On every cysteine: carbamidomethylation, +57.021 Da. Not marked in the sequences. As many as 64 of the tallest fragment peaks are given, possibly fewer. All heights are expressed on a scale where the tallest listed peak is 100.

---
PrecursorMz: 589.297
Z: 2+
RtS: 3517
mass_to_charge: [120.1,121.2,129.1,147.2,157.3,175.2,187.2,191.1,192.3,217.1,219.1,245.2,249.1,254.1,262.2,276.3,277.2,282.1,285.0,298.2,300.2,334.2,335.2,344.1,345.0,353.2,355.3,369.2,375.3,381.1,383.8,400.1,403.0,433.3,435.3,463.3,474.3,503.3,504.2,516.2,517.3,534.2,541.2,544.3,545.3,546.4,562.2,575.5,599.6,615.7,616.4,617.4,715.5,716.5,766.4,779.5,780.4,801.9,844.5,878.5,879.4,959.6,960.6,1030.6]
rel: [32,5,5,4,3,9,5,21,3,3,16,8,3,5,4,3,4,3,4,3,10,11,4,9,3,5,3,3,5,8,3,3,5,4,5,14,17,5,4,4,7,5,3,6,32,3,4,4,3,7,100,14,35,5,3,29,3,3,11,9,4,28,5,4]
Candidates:
1. FADEVAAALDR (very strong)
Modifications: none
Formula: C51H80N14O18
Calculated mass: 1176.5775 Da
Explained intensity: 57%
Cleavages seen: 8 of 10
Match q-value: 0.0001
Residues whose order the peaks leave open: A8-D10
Peak assignments:
616.4 y6
715.5 y7
545.3 y5
959.6 y9
191.1 a2
474.3 y4
219.1 b2
617.4 y6 13C
463.3 b4
334.2 b3
844.5 y8
175.2 y1
544.3 b5-H2O
716.5 y7 13C
960.6 y9 13C
435.3 a4
1030.6 y10
562.2 b5
546.4 y5 13C

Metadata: Sample source (organism): Methylorubrum extorquens PA1. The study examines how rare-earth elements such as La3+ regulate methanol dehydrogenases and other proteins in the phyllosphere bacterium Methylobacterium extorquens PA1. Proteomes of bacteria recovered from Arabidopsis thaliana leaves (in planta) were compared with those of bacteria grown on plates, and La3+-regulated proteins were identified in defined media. Proteolysis was carried out with trypsin. The peptide ions were fragmented by HCD; the mass spectrometer was Orbitrap Fusion. MS2 resolution: low (0.5 m/z tolerance).